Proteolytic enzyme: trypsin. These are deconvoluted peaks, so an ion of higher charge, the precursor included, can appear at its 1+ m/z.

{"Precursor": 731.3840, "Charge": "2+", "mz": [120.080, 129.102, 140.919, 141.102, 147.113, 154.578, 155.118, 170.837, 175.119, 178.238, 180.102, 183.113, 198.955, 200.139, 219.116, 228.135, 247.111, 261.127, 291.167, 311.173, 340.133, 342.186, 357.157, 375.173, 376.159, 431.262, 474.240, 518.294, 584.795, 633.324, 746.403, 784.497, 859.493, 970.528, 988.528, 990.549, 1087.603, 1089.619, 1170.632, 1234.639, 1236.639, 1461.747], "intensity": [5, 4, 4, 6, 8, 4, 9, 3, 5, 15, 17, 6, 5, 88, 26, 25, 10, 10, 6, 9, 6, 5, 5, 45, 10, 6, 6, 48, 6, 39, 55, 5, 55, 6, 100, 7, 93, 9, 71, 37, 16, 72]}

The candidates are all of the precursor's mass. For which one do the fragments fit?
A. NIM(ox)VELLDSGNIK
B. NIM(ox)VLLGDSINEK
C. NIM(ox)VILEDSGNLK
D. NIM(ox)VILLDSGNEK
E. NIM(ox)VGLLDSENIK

Choice A, NIM(ox)VELLDSGNIK.

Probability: 99%
Annotated peaks:
- y1+, 147.113
- y4+, 431.262
- y5+, 518.294
- y6+, 633.324
- y7+, 746.403
- y8+, 859.493
- y9+, 988.528
- y10+, 1087.603
- y11+, 1234.639
- b2+, 228.135
- b3+, 375.173
- b4+, 474.240
- y1-H2O+, 129.102
- y9-H2O+, 970.528
- y11-CH4SO+, 1170.632
- b3-CH4SO+, 311.173
- b3-H2O+, 357.157
- a2+, 200.139
- int(M(ox)V-CO), 219.116
- int(M(ox)V), 247.111
- int(IM(ox)), 261.127